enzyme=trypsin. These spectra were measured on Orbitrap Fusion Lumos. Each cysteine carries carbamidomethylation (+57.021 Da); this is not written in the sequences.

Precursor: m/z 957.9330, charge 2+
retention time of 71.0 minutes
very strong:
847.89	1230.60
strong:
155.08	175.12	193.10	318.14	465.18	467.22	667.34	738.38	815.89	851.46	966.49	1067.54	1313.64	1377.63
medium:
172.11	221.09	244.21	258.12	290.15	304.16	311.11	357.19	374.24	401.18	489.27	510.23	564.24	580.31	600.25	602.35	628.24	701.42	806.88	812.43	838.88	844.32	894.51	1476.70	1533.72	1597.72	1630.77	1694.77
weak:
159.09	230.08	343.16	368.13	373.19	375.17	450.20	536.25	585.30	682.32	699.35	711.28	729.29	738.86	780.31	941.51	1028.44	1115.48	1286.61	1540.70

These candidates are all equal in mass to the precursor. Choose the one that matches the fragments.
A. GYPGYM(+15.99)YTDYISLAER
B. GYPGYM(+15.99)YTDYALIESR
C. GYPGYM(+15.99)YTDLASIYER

Answer: C

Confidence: almost certain
Annotated peaks: 847.89 -> y14 2+; 1230.60 -> y10; 1067.54 -> y9; 815.89 -> y14-CH4SO 2+; 851.46 -> y7; 966.49 -> y8; 465.18 -> int(PGYM(+15.99)); 318.14 -> b3; 738.38 -> y6; 1313.64 -> y11-CH4SO; 155.08 -> int(PG); 667.34 -> y5; 1377.63 -> y11; 467.22 -> y3; 175.12 -> y1; 193.10 -> a2; 1533.72 -> y13-CH4SO; 1597.72 -> y13; 628.24 -> int(PGYM(+15.99)Y); 290.15 -> a3; 311.11 -> int(YM(+15.99)); 580.31 -> y4; 838.88 -> y14-H2O 2+; 1476.70 -> y12-CH4SO; 304.16 -> y2; 1630.77 -> y14-CH4SO; 221.09 -> b2; 1694.77 -> y14; 1540.70 -> y12; 450.20 -> y3-NH3; 368.13 -> int(GYM(+15.99)); 375.17 -> b4; 729.29 -> int(PGYM(+15.99)YT)